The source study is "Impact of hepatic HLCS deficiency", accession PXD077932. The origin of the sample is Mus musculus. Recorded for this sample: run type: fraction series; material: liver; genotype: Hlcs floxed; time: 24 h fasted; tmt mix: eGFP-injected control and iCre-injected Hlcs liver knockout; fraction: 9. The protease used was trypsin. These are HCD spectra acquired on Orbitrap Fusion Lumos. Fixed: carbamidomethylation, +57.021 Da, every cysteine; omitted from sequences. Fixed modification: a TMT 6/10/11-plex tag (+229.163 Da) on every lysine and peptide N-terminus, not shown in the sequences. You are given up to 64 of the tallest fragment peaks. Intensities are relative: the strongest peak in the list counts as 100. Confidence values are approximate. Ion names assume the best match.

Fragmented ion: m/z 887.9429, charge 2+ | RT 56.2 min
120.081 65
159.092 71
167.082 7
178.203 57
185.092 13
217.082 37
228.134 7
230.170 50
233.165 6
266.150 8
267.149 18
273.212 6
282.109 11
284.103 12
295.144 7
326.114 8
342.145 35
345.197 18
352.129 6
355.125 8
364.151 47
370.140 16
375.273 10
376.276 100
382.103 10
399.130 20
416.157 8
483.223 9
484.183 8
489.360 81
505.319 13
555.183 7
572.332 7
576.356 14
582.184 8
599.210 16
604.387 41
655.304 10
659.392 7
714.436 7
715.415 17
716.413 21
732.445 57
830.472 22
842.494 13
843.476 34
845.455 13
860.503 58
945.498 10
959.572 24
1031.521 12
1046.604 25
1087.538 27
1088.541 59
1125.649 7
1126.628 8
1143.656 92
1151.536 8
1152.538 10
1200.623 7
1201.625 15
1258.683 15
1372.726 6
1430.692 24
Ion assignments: -
Best hit: no reliable match